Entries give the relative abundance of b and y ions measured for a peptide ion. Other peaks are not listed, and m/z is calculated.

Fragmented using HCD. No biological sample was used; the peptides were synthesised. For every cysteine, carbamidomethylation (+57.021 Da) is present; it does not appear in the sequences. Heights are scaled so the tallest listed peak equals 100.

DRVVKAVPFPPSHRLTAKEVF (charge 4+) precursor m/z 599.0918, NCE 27
166.086	13	y1
265.155	3	y2
272.135	1	b2
335.206	9	b6²⁺
371.204	1	b3
384.740	36	b7²⁺
433.266	6	b8²⁺
461.258	26	y12³⁺
470.272	11	b4
506.801	15	b9²⁺
522.292	1	y4
542.631	53	y14³⁺
550.814	8	y9²⁺
555.327	3	b10²⁺
575.654	3	y15³⁺
594.330	1	y10²⁺
598.367	22	b5
624.692	1	b17³⁺
642.857	12	y11²⁺
667.390	3	b18³⁺
669.404	9	b6
691.383	100	y12²⁺
710.404	8	b19³⁺
743.427	4	b20³⁺
764.917	10	y13²⁺
768.473	38	b7
813.444	62	y14²⁺
1012.594	2	b9

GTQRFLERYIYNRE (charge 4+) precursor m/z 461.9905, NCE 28
148.060	6	y1
159.076	5	b2
222.122	1	b4²⁺
287.135	1	b3
291.138	1	y4²⁺
295.656	1	b5²⁺
304.162	1	y2
352.198	1	b6²⁺
418.204	5	y3
443.236	3	b4
494.770	2	b8²⁺
507.262	3	y7²⁺
514.600	1	b12³⁺
520.276	12	y11³⁺
562.962	100	y12³⁺
571.783	15	y8²⁺
576.301	3	b9²⁺
581.268	5	y4
590.305	1	b5
596.644	6	y13³⁺
628.325	8	y9²⁺
632.844	3	b10²⁺
694.352	1	y5
701.859	3	y10²⁺
857.415	1	y6

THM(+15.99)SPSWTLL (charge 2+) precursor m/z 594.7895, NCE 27
132.102	20	y1
239.114	6	b2
245.186	61	y2
346.234	6	y3
386.149	6	b3
422.176	9	b7²⁺
472.700	43	b8²⁺
473.181	21	b4
529.242	9	b9²⁺
657.266	22	b6
843.345	40	b7
944.393	100	b8
1057.477	22	b9

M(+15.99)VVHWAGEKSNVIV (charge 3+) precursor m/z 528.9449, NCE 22
118.086	18	y1
231.170	9	y2
247.111	2	b2
335.163	1	b5²⁺
346.180	1	b3
370.681	2	b6²⁺
483.238	1	b4
527.761	1	b9²⁺
628.298	6	b11²⁺
659.409	1	y6
669.318	11	b5
677.832	100	b12²⁺
734.374	28	b13²⁺
740.355	4	b6
797.376	1	b7
845.473	2	y8
926.419	8	b8

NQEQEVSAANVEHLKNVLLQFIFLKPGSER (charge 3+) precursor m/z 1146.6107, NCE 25
175.119	24	y1
243.109	86	b2
372.151	43	b3
500.210	26	b4
545.268	100	y5
629.253	52	b5
673.363	61	y6
728.321	37	b6
774.451	13	y13²⁺
786.447	29	y7
881.007	10	y15²⁺
933.515	64	y8
1046.599	21	y9
1070.125	16	y18²⁺
1193.668	24	y10
1196.616	10	b21²⁺
1321.726	35	y11
1355.756	28	y24²⁺
1434.810	20	y12
1547.894	11	y13

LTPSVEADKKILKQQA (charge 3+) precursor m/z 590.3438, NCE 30
215.139	29	b2
218.114	3	y2
346.172	4	y3
414.769	4	y7²⁺
474.267	6	y4
478.816	23	y8²⁺
498.292	1	b5
536.330	1	y9²⁺
571.848	3	y10²⁺
587.351	7	y5
591.840	1	b11²⁺
636.370	6	y11²⁺
685.904	12	y12²⁺
700.435	5	y6
729.420	21	y13²⁺
777.946	100	y14²⁺
828.470	4	y15²⁺
956.625	2	y8
1071.652	1	y9
1142.689	1	y10
1271.732	1	y11

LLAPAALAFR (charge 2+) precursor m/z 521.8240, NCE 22
175.119	1	y1
227.175	64	b2
298.213	40	b3
322.187	1	y2
324.695	1	y6²⁺
373.221	100	y7²⁺
393.224	4	y3
395.265	1	b4
408.740	78	y8²⁺
465.282	1	y9²⁺
466.302	1	b5
506.309	5	y4
537.340	2	b6
577.346	5	y5
648.383	6	y6
650.424	1	b7
721.461	1	b8
745.436	97	y7
816.473	61	y8
868.529	1	b9
929.557	4	y9

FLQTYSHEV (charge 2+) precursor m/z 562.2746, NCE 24
118.086	2	y1
261.160	61	b2
384.188	10	y3
389.218	23	b3
432.198	28	y7²⁺
471.220	19	y4
488.740	7	y8²⁺
490.266	5	b4
503.735	6	b8²⁺
634.283	23	y5
735.331	74	y6
863.389	100	y7
976.473	11	y8

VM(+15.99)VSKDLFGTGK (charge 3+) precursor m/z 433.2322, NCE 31
147.113	28	y1
181.605	1	y4²⁺
204.134	52	y2
247.111	67	b2
255.140	8	y5²⁺
281.157	1	b5²⁺
305.182	27	y3
311.682	1	y6²⁺
338.670	10	b6²⁺
346.180	10	b3
362.203	100	y4
395.212	4	b7²⁺
433.243	34	y8²⁺
468.747	2	b8²⁺
476.759	58	y9²⁺
509.272	85	y5
526.293	47	y10²⁺
561.307	3	b5
599.810	56	y11²⁺
622.356	28	y6
676.333	14	b6
737.383	52	y7
789.417	6	b7
865.478	15	y8
936.486	1	b8
952.510	33	y9
1051.578	2	y10

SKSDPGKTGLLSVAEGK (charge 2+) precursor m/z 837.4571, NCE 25
147.113	4	y1
204.134	13	y2
216.134	4	b2
333.177	8	y3
404.214	11	y4
418.193	98	b4
590.314	12	y6
628.864	28	y13²⁺
686.378	7	y14²⁺
700.362	8	b7
703.398	6	y7
729.894	33	y15²⁺
735.894	13	b15²⁺
764.404	7	b16²⁺
816.483	4	y8
873.504	5	y9
971.516	7	b10
974.552	14	y10
1084.600	9	b11
1159.668	6	y12
1171.632	4	b12
1256.721	100	y13
1270.700	15	b13
1341.737	8	b14
1458.780	5	y15
1470.780	13	b15

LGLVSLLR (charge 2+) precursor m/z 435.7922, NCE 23
171.113	18	b2
175.119	4	y1
284.197	42	b3
288.203	5	y2
294.197	2	y5²⁺
350.739	19	y6²⁺
379.250	1	y7²⁺
383.265	14	b4
401.287	9	y3
470.297	3	b5
488.319	100	y4
583.381	1	b6
587.388	77	y5
696.465	1	b7
700.472	24	y6
757.493	53	y7